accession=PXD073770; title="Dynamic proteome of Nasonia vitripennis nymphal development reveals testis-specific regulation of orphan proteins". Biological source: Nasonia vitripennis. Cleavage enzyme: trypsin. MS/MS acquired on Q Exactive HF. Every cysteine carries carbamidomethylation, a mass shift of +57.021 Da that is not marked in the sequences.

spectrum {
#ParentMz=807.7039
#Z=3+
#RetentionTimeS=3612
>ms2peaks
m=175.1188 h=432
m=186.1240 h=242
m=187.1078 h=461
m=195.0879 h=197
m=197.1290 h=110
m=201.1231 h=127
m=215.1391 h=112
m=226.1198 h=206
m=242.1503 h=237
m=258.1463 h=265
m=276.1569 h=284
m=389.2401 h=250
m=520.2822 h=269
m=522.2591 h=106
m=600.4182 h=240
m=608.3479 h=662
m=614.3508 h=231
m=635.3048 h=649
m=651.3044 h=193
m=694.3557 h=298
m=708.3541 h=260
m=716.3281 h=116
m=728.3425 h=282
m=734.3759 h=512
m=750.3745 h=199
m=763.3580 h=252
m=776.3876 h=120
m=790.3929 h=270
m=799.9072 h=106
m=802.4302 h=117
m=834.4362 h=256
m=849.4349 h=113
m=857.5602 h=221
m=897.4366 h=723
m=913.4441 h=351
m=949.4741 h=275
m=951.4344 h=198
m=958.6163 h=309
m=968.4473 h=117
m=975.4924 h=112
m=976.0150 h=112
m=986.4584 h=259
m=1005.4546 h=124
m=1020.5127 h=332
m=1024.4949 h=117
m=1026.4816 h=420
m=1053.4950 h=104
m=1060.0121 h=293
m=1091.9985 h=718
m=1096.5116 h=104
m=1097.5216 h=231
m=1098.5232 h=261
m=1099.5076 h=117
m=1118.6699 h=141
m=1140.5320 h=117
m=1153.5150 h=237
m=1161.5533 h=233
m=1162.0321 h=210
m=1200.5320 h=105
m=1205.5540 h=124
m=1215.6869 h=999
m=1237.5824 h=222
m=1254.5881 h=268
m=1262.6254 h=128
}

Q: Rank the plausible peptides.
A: VSEGKLGYDAM[Oxidation]NNEYVDMIEK (very high, 99%)

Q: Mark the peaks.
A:
897.44: y7
635.30: y5
734.38: y6
187.11: b2
1026.48: y8
1020.51: b10
276.16: y2
949.47: b9
520.28: y4
1254.59: y10
258.15: y2-H2O
834.44: b8
389.24: y3
614.35: b6
1140.53: y9
1053.50: y18++

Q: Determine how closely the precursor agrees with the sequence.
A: Calculated m/z: 807.7031; error: +0.9 ppm.

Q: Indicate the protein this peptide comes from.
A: Heat shock protein 60 (100114031, A0A7M7G1E7), residues 491 to 511.

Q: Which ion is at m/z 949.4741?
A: That peak, m/z 949.4741, is b9: the first 9 residues (VSEGKLGYD), charge 1+.

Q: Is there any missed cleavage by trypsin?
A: The missed-cleavage count is 1, with no cut after K5.